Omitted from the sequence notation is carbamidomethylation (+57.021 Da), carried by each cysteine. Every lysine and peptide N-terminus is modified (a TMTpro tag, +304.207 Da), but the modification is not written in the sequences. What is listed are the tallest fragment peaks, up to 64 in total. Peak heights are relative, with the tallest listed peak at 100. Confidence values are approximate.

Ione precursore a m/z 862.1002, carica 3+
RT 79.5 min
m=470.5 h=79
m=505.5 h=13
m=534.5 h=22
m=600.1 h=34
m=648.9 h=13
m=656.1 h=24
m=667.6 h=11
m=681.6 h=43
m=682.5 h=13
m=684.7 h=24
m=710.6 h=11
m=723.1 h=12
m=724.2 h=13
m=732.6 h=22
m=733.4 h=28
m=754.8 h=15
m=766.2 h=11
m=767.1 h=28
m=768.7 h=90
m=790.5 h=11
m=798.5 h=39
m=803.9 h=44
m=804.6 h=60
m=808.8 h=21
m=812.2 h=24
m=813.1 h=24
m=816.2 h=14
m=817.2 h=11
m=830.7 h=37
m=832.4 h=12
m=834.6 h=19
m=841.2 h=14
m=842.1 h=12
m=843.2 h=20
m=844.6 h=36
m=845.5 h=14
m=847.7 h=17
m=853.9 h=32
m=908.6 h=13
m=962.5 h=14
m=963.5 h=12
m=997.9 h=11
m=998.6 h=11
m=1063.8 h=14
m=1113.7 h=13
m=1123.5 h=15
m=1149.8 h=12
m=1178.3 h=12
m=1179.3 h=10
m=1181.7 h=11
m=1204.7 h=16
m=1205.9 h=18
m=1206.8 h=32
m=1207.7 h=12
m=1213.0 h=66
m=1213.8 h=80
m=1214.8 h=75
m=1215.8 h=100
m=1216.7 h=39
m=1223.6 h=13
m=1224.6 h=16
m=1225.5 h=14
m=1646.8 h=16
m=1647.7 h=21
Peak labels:
| m/z | ion |
|---|---|
| 962.5 | y9 |
| 1223.6 | y11 +TC |
| 470.5 | b3 2+ +KSD |
| 534.5 | b5 2+ +AG |
| 600.1 | b6 2+ +M |
| 681.6 | b7 2+ +Y |
| 812.2 | b9 2+ +TC |
| 997.9 | b13 2+ |
| 1205.9 | b17 2+ |
| 1181.7 | b6-NH3 |
Putative peptide: KSDAGMYTCVGTNMVGER
Reliability: 90%
Theoretical neutral mass: 2583.2741 Da
Matched intensity: 17%
Backbone bonds with an ion: 7 of 17
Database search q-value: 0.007
Order taken from the database: K1-D3, A4-G5, T8-C9, V10-N13, M14-E17

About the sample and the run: Sample source (organism): Rattus norvegicus. Tissue lysed, trypsin digested, TMTpro 16-plex labelled and pooled; high pH reversed-phase fractionation (20 fractions) or TiO2/FeNTA phosphopeptide enrichment; nano-LC Orbitrap Fusion Lumos, SPS-MS3. Sample details: strain: Sprague Dawley; material: supraoptic nucleus (neuronal cell bodies); group: treatments mixed within TMT plex: control and 48 h water deprivation; fraction: 12. Protease used: trypsin. Mass spectrometer Orbitrap Fusion Lumos, fragmentation CID. Fragment masses are of low resolution, good to about 0.5 m/z.